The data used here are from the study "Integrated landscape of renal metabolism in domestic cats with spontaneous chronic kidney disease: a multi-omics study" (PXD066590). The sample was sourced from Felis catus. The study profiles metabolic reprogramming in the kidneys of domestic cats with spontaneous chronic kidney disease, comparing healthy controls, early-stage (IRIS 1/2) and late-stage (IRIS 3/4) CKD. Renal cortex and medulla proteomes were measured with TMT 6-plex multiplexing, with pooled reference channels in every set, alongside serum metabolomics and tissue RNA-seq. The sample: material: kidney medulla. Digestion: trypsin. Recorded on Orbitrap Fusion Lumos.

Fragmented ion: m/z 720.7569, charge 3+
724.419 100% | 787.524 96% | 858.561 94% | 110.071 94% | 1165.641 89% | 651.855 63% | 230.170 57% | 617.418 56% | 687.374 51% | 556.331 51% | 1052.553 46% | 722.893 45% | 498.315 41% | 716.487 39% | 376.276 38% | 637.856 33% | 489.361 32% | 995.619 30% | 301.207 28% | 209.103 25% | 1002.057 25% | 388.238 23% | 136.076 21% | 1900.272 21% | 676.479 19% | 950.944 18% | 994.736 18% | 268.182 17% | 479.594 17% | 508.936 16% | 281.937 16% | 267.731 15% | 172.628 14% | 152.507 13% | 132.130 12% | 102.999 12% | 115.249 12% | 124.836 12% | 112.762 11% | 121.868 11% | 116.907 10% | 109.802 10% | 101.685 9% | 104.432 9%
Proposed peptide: (+229.16)-ASPAPAPSSGLHAAVQLK(+229.16) - high, 99%
PTMs: a TMT 6/10/11-plex tag on the N-terminus and a TMT 6/10/11-plex tag on K18; Formula: C91[13C]8H164N24[15N]2O27; Calculated monoisotopic mass: 2159.2468 Da; Precursor mass error: +0.9 ppm; Observed mass: 2159.249 Da
Annotated peaks: 110.071 is imm H, 209.103 is int. HA, 230.170 is tag ion, 301.207 is b1, 376.276 is y1, 388.238 is b2, 489.361 is y2, 498.315 is y7 2+, 556.331 is b4, 617.418 is y3, 651.855 is b12 2+, 687.374 is b13 2+, 716.487 is y4, 722.893 is b14 2+, 724.419 is b6, 787.524 is y5, 858.561 is y6, 995.619 is y7, 1052.553 is b10, 1165.641 is b11